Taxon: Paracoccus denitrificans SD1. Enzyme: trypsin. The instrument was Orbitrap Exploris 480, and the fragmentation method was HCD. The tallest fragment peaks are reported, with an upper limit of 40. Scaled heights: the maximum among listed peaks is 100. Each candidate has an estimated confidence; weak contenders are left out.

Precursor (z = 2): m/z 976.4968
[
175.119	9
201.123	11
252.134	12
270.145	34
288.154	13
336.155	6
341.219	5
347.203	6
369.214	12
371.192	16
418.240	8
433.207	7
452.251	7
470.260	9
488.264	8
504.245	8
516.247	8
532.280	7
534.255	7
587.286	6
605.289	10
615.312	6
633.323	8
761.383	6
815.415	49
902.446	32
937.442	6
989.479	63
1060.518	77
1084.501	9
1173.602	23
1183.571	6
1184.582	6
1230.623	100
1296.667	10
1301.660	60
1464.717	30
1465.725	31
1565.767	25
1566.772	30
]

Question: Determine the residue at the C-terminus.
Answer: Arginine (R).

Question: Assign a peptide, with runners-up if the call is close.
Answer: VTSVTYAGLASSPWNATAR
Chance of being right: 0.99

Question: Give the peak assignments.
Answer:
m/z 1230.623: y12
m/z 1060.518: y10
m/z 989.479: y9
m/z 1301.660: y13
m/z 815.415: y7
m/z 270.145: b3-H2O
m/z 902.446: y8
m/z 1465.725: y14 isotope
m/z 1464.717: y14
m/z 1566.772: y15 isotope
m/z 1565.767: y15
m/z 1173.602: y11
m/z 288.154: b3
m/z 369.214: b4-H2O
m/z 201.123: b2
m/z 470.260: b5-H2O
m/z 175.119: y1
m/z 633.323: b6-H2O
m/z 418.240: y4
m/z 532.280: y5
m/z 336.155: internal-TYA
m/z 347.203: y3
m/z 761.383: b8-H2O

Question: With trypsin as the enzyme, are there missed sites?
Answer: There are none.